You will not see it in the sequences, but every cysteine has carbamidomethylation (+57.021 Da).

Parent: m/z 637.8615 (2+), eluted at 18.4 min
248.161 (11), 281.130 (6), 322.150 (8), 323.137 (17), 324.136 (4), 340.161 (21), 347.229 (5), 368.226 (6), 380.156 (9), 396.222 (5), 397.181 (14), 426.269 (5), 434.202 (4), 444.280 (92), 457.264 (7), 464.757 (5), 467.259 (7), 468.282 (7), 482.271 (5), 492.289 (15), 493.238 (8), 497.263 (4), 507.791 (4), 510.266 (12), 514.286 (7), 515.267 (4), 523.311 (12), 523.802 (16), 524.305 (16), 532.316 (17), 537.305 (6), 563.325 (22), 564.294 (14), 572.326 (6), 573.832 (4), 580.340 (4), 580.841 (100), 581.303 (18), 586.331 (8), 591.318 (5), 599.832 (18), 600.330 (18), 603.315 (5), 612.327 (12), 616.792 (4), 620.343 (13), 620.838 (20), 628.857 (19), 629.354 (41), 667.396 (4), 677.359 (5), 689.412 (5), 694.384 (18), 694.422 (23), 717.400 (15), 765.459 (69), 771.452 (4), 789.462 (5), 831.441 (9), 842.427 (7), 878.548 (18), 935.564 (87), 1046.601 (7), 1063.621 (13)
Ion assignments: 248.161 y2; 347.229 y3; 444.280 y4; 694.422 y6; 765.459 y7; 878.548 y8; 935.564 y9; 468.282 y9^2; 1063.621 y10; 532.316 y10^2; 580.841 y11^2; 340.161 b3; 397.181 b4; 510.266 b5; 581.303 b6; 694.384 b7; 831.441 b8; 464.757 b9^2; 514.286 b10^2; 426.269 y4-18; 563.325 y5-18; 1046.601 y10-17; 523.311 y10-18^2; 523.802 y10-17^2; 572.326 y11-17^2; 322.150 b3-18; 323.137 b3-17; 380.156 b4-17; 493.238 b5-17; 677.359 b7-17; 482.271 a5; 628.857 precursor-18^2; 629.354 precursor-17^2; 396.222 int. PQGL; 467.259 int. PQGLA; 580.340 int. PQGLAI; 524.305 y10-17^2+i
Best candidate: NPQGLAIHPVTK, probability 0.99
Calculated mass: 1273.7143 Da | Bonds covered: 10 of 11 | Residues whose order the peaks leave open: T11-K12

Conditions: The sample derives from Flavobacterium sp. F52. Experimental condition: strain: DSM2064 (UW101); material: whole cells; medium: minimal A medium with xyloglucan. Proteolysis was carried out with trypsin. The peptides were measured on Orbitrap Fusion.